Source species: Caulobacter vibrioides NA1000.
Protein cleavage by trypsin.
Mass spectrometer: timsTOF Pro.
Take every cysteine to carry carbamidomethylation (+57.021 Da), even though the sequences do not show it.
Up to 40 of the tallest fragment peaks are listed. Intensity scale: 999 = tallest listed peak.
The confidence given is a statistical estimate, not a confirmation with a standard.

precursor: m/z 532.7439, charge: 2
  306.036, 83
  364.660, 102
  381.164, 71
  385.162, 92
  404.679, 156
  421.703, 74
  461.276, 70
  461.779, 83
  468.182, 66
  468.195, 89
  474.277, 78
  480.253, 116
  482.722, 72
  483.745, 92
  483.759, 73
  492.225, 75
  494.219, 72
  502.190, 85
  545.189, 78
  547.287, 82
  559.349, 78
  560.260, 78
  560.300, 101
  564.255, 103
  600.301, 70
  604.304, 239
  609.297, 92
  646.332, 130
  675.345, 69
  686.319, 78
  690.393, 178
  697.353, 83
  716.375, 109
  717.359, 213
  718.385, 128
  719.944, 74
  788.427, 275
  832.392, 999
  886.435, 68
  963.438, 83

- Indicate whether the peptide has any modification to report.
  Modifications to report: none.

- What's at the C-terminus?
  R, arginine.

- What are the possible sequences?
  TMDADGWLR
Estimated confidence: firm
Lower-ranked matches: none

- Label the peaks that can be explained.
  y7 832.392
y6 717.359
y5 646.332
y8 963.438
y3 474.277

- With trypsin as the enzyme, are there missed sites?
  There are none.

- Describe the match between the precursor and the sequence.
  theoretical_mz=532.7451; error=-2.3 ppm.

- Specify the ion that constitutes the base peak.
  Ion: y7. m/z: 832.392. Corresponds to the last 7 residues (DADGWLR), charge 1+.

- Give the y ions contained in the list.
  y3, y5, y6, y7 and y8.